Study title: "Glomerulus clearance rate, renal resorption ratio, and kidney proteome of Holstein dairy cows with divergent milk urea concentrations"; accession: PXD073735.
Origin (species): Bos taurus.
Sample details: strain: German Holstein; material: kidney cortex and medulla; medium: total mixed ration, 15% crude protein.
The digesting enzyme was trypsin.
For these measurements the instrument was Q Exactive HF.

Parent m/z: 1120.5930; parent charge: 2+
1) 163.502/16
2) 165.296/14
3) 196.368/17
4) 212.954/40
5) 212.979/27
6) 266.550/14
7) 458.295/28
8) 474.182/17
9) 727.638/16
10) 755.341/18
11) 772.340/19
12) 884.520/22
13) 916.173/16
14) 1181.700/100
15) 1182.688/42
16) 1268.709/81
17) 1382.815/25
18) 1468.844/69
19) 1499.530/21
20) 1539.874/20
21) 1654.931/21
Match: SAADELNASLSPTVQAQVTPIK - 0.90
Elemental formula: C96H162N26O35
Error: +0.8 ppm
Bonds covered: 7 of 21
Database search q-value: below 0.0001
Protein: Peroxisomal trans-2-enoyl-CoA reductase (PECR, A0AAA9TJG9)
Taxon: Bos taurus
Neutral mass: 2239.171 Da
Order taken from the database: S1-E5, L6-N7, S9-L10, P12-V14, Q15-V18, T19-K22
Identified fragments:
1) 163.502/16 (unassigned)
2) 165.296/14 (unassigned)
3) 196.368/17 (unassigned)
4) 212.954/40 (unassigned)
5) 212.979/27 (unassigned)
6) 266.550/14 (unassigned)
7) 458.295/28 (y4)
8) 474.182/17 (b5)
9) 727.638/16 (unassigned)
10) 755.341/18 (unassigned)
11) 772.340/19 (b8)
12) 884.520/22 (y8)
13) 916.173/16 (unassigned)
14) 1181.700/100 (y11)
15) 1182.688/42 (unassigned)
16) 1268.709/81 (y12)
17) 1382.815/25 (unassigned)
18) 1468.844/69 (y14)
19) 1499.530/21 (unassigned)
20) 1539.874/20 (y15)
21) 1654.931/21 (unassigned)